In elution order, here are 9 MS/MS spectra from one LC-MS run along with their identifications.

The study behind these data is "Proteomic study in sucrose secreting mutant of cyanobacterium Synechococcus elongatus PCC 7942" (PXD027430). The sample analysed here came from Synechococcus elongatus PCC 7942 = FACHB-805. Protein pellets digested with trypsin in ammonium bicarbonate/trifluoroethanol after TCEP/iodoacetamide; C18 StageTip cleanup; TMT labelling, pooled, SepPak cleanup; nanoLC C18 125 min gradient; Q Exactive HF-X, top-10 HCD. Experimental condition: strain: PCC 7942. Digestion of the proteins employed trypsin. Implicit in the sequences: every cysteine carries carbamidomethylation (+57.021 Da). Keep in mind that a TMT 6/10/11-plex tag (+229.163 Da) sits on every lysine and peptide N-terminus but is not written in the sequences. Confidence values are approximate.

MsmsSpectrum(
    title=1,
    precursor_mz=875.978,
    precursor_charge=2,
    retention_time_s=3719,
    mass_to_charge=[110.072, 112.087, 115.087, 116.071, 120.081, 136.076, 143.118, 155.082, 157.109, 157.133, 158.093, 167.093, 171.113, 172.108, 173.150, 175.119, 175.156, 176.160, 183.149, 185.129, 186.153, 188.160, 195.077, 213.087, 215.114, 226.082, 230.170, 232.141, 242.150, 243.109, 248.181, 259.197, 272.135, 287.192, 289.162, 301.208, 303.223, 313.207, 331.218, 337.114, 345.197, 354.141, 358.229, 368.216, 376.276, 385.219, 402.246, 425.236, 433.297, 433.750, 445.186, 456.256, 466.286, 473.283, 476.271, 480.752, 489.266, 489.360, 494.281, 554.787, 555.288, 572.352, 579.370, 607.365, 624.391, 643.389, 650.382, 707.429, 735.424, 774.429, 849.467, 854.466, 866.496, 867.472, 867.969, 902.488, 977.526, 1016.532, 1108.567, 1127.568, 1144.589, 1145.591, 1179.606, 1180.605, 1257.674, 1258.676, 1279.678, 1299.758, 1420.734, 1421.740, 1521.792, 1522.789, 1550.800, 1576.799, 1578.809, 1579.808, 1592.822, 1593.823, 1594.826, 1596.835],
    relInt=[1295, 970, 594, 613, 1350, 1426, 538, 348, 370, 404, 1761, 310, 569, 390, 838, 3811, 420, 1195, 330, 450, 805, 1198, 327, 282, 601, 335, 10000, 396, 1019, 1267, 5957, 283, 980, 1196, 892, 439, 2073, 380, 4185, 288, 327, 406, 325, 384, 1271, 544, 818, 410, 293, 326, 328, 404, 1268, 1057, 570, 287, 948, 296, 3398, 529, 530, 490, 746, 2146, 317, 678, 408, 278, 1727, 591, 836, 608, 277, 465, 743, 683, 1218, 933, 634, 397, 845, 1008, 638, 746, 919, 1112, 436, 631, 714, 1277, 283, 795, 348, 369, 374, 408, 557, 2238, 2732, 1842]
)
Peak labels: 175.119 y1 +R, 232.141 y2 +G, 289.162 y3 +G, 402.246 y4 +L, 473.283 y5 +A, 572.352 y6 +V, 643.389 y7 +A, 774.429 y8 +M, 902.488 y9 +Q, 1016.532 y10 +N, 1144.589 y11 +Q, 1257.674 y12 +L, 1420.734 y13 +Y, 331.218 b1 +T, 494.281 b2 +Y, 607.365 b3 +L, 735.424 b4 +Q, 849.467 b5 +N, 977.526 b6 +Q, 1108.567 b7 +M, 1179.606 b8 +A, 157.109 y1-H2O, 158.093 y1-NH3, 215.114 y2-NH3, 272.135 y3-NH3, 385.219 y4-NH3, 456.256 y5-NH3, 1127.568 y11-NH3, 476.271 b2-H2O, 303.223 a1, 466.286 a2, 579.370 a3, 707.429 a4, 867.472 precursor-NH3++, 242.150 internal AVA, 445.186 internal NQMA, 112.087 imm R-NH3, 136.076 imm Y, 230.170 whole tag, 867.969 precursor-NH3++ isotope, 1145.591 y11 isotope, 1180.605 b8 isotope, 1258.676 y12 isotope
Putative peptide: TYLQNQMAVALGGR - confident
Formula: C73[13C]4H128N21[15N]O22S
Theoretical neutral mass: 1749.9399 Da

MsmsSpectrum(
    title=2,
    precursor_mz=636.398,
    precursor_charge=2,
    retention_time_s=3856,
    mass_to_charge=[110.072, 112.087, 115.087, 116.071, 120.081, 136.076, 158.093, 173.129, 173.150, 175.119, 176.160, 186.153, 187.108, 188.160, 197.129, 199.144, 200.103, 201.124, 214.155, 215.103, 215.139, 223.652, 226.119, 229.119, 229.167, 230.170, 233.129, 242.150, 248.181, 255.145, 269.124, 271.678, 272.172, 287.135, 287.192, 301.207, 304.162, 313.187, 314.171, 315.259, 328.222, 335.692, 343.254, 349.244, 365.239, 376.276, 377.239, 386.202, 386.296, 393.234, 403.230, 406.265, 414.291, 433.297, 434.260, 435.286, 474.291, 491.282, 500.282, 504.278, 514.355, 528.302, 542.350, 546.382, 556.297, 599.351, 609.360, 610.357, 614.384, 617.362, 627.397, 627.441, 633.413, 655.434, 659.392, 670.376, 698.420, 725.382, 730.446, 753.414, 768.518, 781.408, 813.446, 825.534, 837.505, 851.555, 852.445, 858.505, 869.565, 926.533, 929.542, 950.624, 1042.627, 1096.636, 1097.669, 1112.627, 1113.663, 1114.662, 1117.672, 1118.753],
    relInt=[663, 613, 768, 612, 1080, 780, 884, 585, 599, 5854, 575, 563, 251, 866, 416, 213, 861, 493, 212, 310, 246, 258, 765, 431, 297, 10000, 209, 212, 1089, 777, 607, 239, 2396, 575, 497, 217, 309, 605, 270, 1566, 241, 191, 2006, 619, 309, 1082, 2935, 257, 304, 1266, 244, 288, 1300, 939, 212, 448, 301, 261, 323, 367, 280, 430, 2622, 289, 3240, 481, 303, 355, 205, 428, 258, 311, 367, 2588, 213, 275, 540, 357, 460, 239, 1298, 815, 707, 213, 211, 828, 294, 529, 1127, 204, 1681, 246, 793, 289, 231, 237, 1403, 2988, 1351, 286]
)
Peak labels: 175.119 y1 +R, 304.162 y2 +E, 403.230 y3 +V, 504.278 y4 +T, 617.362 y5 +L, 730.446 y6 +L, 858.505 y7 +Q, 929.542 y8 +A, 343.254 b1 +L, 414.291 b2 +A, 542.350 b3 +Q, 655.434 b4 +L, 768.518 b5 +L, 869.565 b6 +T, 1097.669 b8 +VE, 158.093 y1-NH3, 287.135 y2-NH3, 386.202 y3-NH3, 599.351 y5-H2O, 851.555 b6-H2O, 950.624 b7-H2O, 315.259 a1, 386.296 a2, 514.355 a3, 627.441 a4, 627.397 precursor-H2O++, 313.187 internal AQL, 328.222 internal LLT, 112.087 imm R-NH3, 230.170 whole tag
Putative peptide: LAQLLTVER - confident
Formula: C54[13C]4H103N14[15N]O16
Theoretical neutral mass: 1270.7812 Da
Probable second peptide in the scan: GFGFSLGK/2 at m/z 635.88, with 376.276 y1, 433.297 y2, 434.260 b2, 491.282 b3, 546.382 y3, 633.413 y4, 725.382 b5, 837.505 y6

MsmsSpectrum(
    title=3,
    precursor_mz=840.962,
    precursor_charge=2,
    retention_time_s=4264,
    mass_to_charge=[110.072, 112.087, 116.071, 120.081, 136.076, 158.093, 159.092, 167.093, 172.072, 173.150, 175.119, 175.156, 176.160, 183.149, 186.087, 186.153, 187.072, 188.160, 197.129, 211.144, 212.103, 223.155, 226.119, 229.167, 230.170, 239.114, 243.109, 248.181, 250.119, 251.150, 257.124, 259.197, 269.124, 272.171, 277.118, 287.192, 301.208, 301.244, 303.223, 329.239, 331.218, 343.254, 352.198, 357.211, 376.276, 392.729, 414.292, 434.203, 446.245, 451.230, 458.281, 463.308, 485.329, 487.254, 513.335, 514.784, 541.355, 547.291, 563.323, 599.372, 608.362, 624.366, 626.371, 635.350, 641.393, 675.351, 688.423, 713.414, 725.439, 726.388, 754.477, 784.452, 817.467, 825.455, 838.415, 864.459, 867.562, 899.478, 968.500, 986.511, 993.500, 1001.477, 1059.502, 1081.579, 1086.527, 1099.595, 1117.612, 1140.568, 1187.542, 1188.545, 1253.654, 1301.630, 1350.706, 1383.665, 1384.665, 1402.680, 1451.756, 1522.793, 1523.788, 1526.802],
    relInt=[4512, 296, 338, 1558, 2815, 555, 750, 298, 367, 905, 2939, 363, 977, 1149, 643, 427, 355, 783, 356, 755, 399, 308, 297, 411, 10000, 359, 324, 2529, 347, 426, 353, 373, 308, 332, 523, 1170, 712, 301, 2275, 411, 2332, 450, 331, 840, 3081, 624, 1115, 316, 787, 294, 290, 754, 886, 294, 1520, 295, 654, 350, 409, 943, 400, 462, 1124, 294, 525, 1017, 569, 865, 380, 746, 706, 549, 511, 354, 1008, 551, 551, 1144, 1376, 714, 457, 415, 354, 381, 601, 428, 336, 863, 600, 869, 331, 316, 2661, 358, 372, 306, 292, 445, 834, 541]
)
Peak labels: 175.119 y1 +R, 451.230 y3 +FE, 635.350 y5 +AL, 864.459 y7 +QT, 993.500 y8 +E, 1140.568 y9 +F, 1253.654 y10 +I, 1350.706 y11 +P, 331.218 b1 +T, 541.355 b3 +PI, 688.423 b4 +F, 817.467 b5 +E, 1117.612 b8 +QTA, 158.093 y1-NH3, 434.203 y3-NH3, 547.291 y4-NH3, 1099.595 b8-H2O, 303.223 a1, 487.254 internal PIFE, 112.087 imm R-NH3, 120.081 imm F, 230.170 whole tag
Putative peptide: TPIFEQTALFER - confident
Formula: C75[13C]4H122N17[15N]O22
Theoretical neutral mass: 1679.9086 Da
Probable second peptide in the scan: TDTQYYGELTHLLLQHK/3 at m/z 840.13, with 376.276 y1, 446.245 b2, 513.335 y2, 641.393 y3, 675.351 b4, 754.477 y4, 838.415 b5, 867.562 y5, 1001.477 b6, 1187.542 b8

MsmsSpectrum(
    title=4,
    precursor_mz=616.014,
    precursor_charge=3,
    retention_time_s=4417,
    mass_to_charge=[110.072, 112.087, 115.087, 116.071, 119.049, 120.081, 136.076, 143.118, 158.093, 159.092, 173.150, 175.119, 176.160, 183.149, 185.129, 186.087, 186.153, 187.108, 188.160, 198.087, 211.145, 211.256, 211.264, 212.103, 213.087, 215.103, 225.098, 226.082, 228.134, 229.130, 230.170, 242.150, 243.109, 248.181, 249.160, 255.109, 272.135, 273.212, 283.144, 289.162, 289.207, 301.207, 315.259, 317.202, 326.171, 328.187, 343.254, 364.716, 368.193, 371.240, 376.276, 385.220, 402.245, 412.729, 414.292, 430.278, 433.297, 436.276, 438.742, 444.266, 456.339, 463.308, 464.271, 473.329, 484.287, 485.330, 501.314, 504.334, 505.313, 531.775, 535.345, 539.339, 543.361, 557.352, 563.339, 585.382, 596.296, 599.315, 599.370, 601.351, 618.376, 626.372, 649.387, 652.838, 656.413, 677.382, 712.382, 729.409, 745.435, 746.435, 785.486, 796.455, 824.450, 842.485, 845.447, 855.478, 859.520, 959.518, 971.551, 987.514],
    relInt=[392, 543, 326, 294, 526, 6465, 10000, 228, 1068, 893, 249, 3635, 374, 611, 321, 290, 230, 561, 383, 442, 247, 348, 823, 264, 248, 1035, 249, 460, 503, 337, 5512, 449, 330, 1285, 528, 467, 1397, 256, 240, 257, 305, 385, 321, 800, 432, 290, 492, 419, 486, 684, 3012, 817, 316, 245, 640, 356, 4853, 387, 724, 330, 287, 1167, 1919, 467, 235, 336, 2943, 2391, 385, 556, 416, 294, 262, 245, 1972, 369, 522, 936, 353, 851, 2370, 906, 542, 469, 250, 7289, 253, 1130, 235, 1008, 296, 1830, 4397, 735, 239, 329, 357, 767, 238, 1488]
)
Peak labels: 376.276 y1 +K, 433.297 y2 +G, 504.334 y3 +A, 618.376 y4 +N, 746.435 y5 +Q, 859.520 y6 +L, 317.202 b1 +S, 464.271 b2 +F, 563.339 b3 +V, 677.382 b4 +N, 824.450 b5 +F, 987.514 b6 +Y, 601.351 y4-NH3, 729.409 y5-NH3, 289.207 a1, 436.276 a2, 535.345 a3, 649.387 a4, 796.455 a5, 959.518 a6, 158.093 internal NA-CO, 186.087 internal NA, 242.150 internal LQ, 243.109 internal QN, 120.081 imm F, 136.076 imm Y, 230.170 whole tag
Putative peptide: SFVNFYLQNAGK - confident
Formula: C81[13C]8H134N18[15N]2O22
Theoretical neutral mass: 1845.0191 Da

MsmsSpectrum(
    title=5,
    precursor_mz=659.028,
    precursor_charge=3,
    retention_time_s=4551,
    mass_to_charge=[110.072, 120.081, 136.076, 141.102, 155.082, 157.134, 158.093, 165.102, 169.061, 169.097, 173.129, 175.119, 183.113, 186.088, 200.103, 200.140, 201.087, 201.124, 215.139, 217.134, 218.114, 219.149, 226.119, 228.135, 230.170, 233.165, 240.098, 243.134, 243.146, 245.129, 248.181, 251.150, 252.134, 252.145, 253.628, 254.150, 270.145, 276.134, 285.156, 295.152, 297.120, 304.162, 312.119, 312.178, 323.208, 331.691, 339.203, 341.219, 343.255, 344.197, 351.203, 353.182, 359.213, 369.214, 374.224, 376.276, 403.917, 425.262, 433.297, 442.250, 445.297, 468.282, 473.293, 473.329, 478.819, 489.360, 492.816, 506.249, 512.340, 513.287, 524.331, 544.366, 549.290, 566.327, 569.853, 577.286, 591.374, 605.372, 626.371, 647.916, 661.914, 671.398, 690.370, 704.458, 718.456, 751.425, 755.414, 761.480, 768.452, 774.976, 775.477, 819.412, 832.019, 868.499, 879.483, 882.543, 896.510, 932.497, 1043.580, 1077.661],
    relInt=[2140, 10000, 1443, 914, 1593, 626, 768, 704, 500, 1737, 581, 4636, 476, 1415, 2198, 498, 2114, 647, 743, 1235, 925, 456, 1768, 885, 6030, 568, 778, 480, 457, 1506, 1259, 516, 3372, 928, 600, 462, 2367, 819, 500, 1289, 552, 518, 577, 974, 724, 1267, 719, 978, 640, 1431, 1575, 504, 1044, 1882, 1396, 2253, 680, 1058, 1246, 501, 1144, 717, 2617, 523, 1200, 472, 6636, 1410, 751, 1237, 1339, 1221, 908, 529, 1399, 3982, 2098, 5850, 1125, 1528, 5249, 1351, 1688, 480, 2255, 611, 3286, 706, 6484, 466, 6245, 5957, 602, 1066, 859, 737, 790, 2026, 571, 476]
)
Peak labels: 175.119 y1 +R, 312.178 y2 +H, 425.262 y3 +I, 524.331 y4 +V, 671.398 y5 +F, 768.452 y6 +P, 896.510 y7 +Q, 1043.580 y8 +F, 359.213 b1 +E, 506.249 b2 +M[Oxidation], 577.286 b3 +A, 690.370 b4 +I, 819.412 b5 +E, 932.497 b6 +L, 158.093 y1-NH3, 295.152 y2-NH3, 751.425 y6-NH3, 879.483 y7-NH3, 442.250 b2-CH4SO, 513.287 b3-CH4SO, 626.371 b4-CH4SO, 755.414 b5-CH4SO, 868.499 b6-CH4SO, 549.290 a3, 344.197 internal PFV, 110.072 imm H, 120.081 imm F, 230.170 whole tag
Putative peptide: EM[Oxidation]AIELFQPFVIHR - confident
Formula: C89[13C]4H144N21[15N]O23S
Theoretical neutral mass: 1974.0600 Da

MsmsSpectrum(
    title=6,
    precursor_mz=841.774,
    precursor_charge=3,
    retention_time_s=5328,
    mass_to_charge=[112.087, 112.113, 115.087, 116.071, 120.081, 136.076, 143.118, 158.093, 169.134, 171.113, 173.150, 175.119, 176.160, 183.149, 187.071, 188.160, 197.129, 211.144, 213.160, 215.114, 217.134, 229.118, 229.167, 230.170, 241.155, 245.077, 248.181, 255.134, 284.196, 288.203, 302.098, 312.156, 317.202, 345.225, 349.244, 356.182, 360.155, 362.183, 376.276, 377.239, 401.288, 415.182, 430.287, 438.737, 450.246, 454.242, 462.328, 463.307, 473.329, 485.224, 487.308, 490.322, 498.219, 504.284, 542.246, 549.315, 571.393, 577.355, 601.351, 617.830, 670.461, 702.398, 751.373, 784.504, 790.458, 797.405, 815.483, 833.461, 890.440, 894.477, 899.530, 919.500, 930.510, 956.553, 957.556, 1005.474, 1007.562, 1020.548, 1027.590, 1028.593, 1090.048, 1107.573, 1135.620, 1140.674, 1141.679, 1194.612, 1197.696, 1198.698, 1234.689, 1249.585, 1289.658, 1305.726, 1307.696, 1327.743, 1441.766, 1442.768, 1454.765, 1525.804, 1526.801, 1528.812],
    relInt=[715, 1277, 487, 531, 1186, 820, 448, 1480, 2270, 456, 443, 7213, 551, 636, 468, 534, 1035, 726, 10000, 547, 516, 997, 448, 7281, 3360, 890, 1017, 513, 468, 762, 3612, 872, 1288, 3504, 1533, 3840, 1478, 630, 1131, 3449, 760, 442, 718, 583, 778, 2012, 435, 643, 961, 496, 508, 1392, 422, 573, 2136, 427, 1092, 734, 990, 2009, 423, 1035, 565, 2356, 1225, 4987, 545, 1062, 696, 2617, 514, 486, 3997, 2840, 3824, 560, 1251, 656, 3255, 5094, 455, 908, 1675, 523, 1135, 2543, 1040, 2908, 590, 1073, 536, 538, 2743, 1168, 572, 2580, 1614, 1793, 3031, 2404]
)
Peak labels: 175.119 y1 +R, 345.225 y3 +AV, 751.373 y7, 454.242 y8++ +R, 617.830 y11++ +LVD, 797.405 y14++ +PFD, 317.202 b1 +S, 430.287 b2 +L, 487.308 b3 +G, 601.351 b4 +N, 702.398 b5 +T, 815.483 b6 +L, 930.510 b7 +D, 1289.658 b10 +PFD, 1090.048 b18++, 158.093 y1-NH3, 890.440 y8-NH3, 1005.474 y9-NH3, 360.155 internal DPF, 112.087 imm R-NH3, 120.081 imm F, 230.170 whole tag
Putative peptide: SLGNTLDPFDLVDRFGSDAVR - confident
Formula: C108[13C]4H176N29[15N]O36
Theoretical neutral mass: 2522.2968 Da
Probable second peptide in the scan: FLSSTELQVAFGR/2 at m/z 842.47, with 450.246 y4, 490.322 b2, 549.315 y5, 577.355 b3, 790.458 y7, 894.477 b6, 919.500 y8, 1007.562 b7, 1020.548 y9, 1107.573 y10, 1135.620 b8, 1194.612 y11, 1234.689 b9, 1305.726 b10, 1307.696 y12

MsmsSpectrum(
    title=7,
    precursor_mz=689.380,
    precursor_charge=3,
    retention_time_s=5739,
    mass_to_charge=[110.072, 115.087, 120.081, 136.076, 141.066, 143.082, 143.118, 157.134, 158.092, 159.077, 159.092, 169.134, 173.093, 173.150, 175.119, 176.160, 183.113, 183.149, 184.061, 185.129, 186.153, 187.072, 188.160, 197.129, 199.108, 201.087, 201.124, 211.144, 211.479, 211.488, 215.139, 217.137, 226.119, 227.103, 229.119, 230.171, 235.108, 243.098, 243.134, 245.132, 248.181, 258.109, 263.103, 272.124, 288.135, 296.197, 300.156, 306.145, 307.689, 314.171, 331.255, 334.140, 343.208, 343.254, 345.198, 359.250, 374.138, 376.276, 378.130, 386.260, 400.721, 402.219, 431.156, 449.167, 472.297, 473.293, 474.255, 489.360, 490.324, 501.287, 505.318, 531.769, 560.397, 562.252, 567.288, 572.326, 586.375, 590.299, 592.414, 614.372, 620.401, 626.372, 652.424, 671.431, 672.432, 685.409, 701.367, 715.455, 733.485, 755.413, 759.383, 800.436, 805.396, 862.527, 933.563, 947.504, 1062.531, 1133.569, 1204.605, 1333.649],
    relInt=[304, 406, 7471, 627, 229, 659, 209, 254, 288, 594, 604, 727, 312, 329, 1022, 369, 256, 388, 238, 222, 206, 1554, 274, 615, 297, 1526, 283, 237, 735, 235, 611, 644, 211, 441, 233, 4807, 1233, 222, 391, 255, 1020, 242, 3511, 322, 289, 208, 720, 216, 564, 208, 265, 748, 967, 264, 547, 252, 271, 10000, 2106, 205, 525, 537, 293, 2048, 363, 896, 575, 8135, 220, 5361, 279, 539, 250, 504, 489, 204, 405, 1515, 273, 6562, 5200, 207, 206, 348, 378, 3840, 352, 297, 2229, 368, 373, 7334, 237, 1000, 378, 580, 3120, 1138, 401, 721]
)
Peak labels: 376.276 y1 +K, 489.360 y2 +L, 620.401 y3 +M, 733.485 y4 +L, 862.527 y5 +E, 933.563 y6 +A, 345.198 b1 +D, 402.219 b2 +G, 501.287 b3 +V, 614.372 b4 +I, 685.409 b5 +A, 800.436 b6 +D, 947.504 b7 +F, 1062.531 b8 +D, 1133.569 b9 +A, 1204.605 b10 +A, 1333.649 b11 +E, 359.250 y1-NH3, 473.293 a3, 586.375 a4, 115.087 internal AA-CO, 143.082 internal AA, 157.134 internal IA-CO, 159.077 internal AD-CO, 173.093 internal AE-CO, 185.129 internal IA, 187.072 internal AD, 201.087 internal AE, 215.139 internal EL-CO, 217.137 internal LM-CO, 235.108 internal DF-CO, 243.134 internal EL, 245.132 internal LM, 258.109 internal DAA, 263.103 internal DF, 272.124 internal AAE, 300.156 internal IAD, 314.171 internal AEL, 334.140 internal ADF, 378.130 internal DFD, 449.167 internal ADFD, 120.081 imm F, 230.171 whole tag
Putative peptide: DGVIADFDAAELMLK - confident
Formula: C87[13C]8H154N18[15N]2O28S
Theoretical neutral mass: 2065.1171 Da

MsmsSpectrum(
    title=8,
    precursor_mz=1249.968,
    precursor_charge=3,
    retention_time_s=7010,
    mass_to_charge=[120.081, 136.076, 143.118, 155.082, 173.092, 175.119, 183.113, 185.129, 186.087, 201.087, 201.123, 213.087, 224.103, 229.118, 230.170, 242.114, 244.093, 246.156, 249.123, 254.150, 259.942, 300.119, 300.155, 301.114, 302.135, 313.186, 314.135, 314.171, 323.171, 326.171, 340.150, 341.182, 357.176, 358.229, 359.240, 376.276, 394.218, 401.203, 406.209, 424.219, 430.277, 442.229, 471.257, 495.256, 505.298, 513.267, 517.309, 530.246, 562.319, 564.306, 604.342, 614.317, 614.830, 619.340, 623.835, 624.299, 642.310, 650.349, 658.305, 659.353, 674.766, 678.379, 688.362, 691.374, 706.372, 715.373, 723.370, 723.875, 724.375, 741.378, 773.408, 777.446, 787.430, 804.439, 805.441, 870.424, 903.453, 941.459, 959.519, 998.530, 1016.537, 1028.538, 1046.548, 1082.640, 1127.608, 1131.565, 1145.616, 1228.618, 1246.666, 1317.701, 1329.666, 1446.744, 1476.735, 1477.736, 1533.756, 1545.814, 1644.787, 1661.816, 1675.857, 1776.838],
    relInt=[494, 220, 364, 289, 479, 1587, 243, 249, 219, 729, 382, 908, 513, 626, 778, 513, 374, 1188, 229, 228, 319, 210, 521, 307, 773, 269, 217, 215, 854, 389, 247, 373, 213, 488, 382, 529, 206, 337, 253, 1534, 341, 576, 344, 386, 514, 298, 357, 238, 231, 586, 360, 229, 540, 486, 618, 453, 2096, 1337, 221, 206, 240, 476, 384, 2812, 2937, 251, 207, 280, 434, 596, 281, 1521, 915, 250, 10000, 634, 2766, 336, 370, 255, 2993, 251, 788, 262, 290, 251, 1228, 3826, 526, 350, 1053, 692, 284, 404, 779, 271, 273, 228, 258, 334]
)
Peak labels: 175.119 y1 +R, 246.156 y2 +A, 359.240 y3 +I, 430.277 y4 +A, 517.309 y5 +S, 604.342 y6 +S, 691.374 y7 +S, 903.453 y9 +PD, 1016.537 y10 +L, 1131.565 y11 +D, 1228.618 y12 +P, 1329.666 y13 +T, 1476.735 y14 +F, 1533.756 y15 +G, 1661.816 y16 +Q, 1776.838 y17 +D, 358.229 b2 +GA, 505.298 b3 +F, 562.319 b4 +G, 619.340 b5 +G, 706.372 b6 +S, 805.441 b7 +V, 959.519 b9 +PG, 1046.548 b10 +S, 1145.616 b11 +V, 1246.666 b12 +T, 1317.701 b13 +A, 1446.744 b14 +E, 1545.814 b15 +V, 998.530 y10-H2O, 1644.787 y16-NH3, 688.362 b6-H2O, 787.430 b7-H2O, 1028.538 b10-H2O, 1127.608 b11-H2O, 678.379 a6, 777.446 a7, 155.082 internal PG, 173.092 internal TA, 183.113 internal VT-H2O, 185.129 internal AL, 186.087 internal QG, 201.087 internal AE, 201.123 internal VT, 213.087 internal PD, 224.103 internal PGS-H2O, 229.118 internal EV, 242.114 internal PGS, 244.093 internal DQ, 249.123 internal FT, 254.150 internal VPG, 300.119 internal PDS, 300.155 internal AEV, 301.114 internal DQG, 302.135 internal TAE, 314.135 internal TPD, 314.171 internal EAL, 326.171 internal PDL, 341.182 internal GSVP, 357.176 internal LDQ, 401.203 internal VTAE, 442.229 internal PGSVT, 513.267 internal PGSVTA, 120.081 imm F, 230.170 whole tag, 1477.736 y14 isotope
Putative peptide: GAFGGSVPGSVTAEVEALLDQGFTPDLPDSSSAIAR - confident
Formula: C161[13C]4H260N41[15N]O57
Theoretical neutral mass: 3746.8842 Da

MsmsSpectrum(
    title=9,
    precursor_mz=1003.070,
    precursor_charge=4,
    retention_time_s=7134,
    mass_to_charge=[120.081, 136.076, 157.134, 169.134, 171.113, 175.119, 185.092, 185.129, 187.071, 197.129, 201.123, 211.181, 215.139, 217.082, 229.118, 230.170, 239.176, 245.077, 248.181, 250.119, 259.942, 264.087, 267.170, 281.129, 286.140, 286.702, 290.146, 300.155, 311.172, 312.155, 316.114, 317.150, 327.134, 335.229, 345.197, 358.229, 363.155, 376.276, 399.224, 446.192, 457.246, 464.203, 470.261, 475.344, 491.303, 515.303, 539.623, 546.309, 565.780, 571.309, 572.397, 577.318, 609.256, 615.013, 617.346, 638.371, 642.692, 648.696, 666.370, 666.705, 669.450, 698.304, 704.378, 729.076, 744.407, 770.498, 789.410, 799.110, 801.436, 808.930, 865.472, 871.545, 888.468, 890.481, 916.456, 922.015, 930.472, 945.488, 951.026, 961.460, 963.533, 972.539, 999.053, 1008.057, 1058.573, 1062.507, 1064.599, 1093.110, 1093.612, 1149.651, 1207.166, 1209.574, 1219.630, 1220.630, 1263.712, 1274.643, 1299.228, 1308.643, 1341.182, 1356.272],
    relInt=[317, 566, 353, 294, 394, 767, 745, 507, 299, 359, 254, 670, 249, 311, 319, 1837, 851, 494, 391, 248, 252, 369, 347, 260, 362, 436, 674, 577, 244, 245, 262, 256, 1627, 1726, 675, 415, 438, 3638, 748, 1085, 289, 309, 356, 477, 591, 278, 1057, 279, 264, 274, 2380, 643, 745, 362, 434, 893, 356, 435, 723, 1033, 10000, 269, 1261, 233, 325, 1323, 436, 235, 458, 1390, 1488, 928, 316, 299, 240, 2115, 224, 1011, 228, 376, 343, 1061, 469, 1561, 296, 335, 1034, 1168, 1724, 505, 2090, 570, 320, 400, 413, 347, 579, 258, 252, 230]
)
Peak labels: 376.276 y1 +K, 475.344 y2 +V, 572.397 y3 +P, 286.702 y3++, 669.450 y4 +P, 335.229 y4++, 770.498 y5 +T, 871.545 y6 +T, 358.229 b1 +Q, 546.309 b3 +ST, 617.346 b4 +A, 704.378 b5 +S, 801.436 b6 +P, 930.472 b7 +E, 808.930 b11++, 865.472 b12++ +L, 922.015 b13++ +L, 972.539 b14++ +T, 1008.057 b15++ +A, 1064.599 b16++ +L, 1093.110 b17++ +G, 1149.651 b18++ +L, 1207.166 b19++ +D, 1263.712 b20++ +L, 1299.228 b21++ +A, 963.533 b14-H2O++, 999.053 b15-H2O++, 157.134 internal AL-CO, 169.134 internal PV-CO, 171.113 internal LG, 185.092 internal SP, 185.129 internal AL, 187.071 internal AD, 197.129 internal PV, 201.123 internal LD-CO, 215.139 internal LT, 217.082 internal DE-CO, 229.118 internal LD, 245.077 internal DE, 286.140 internal GLD, 300.155 internal DLA, 316.114 internal ADE, 399.224 internal LGLD, 230.170 whole tag, 1093.612 b17++ isotope
Putative peptide: QSTASPEEAEKLLTALGLDLALADELTTPPVK - confident
Formula: C170[13C]12H305N38[15N]3O58
Theoretical neutral mass: 4008.2491 Da